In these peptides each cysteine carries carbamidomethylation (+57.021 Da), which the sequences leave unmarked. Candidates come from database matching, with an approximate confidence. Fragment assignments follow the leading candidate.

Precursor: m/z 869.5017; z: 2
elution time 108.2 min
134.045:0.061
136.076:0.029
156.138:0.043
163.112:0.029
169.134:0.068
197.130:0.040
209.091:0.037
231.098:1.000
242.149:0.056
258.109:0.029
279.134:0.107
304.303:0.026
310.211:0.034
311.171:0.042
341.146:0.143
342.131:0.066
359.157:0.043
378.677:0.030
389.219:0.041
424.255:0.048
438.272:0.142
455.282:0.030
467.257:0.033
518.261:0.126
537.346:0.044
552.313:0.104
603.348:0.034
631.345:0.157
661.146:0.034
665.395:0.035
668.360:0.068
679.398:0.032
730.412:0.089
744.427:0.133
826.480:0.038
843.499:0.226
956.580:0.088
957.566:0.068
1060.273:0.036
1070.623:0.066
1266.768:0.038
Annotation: y1 134.045, y2 231.098, y3 359.157, y6 668.360, b3 389.219, b4 518.261, b5 631.345, b6 744.427, b7 843.499, b8 956.580, b9 1070.623, y3-H2O 341.146, y3-NH3 342.131, b7-NH3 826.480, a5 603.348, int PV-CO 169.134, int PV 197.130, int LQ 242.149, int QE 258.109, int PVL 310.211, int NPV 311.171, int VINP 424.255, int PVLQ 438.272
Leading candidate: IFQELLVINPVLQPD
Match probability: 90%
Next best: none
Monoisotopic mass: 1736.9713 Da
Precursor mass error: +10.1 ppm
Explained intensity: 77%
Backbone bonds with an ion: 10 of 14
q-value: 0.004
Protein's organism: Saccharomyces cerevisiae
Termini: one end was not made by the enzyme
Order not shown by the fragments: I1-Q3, P10-L12

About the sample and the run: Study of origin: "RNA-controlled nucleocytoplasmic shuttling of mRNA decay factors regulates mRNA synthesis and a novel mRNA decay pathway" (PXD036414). Species: Saccharomyces cerevisiae. Recorded for this sample: treatment: anti-FLAG pull-down (bait Xrn1-FLAG); extract: SDS-PAGE in-gel tryptic digest. The enzyme used for digestion was trypsin. Spectra from Q Exactive, fragmentation method HCD.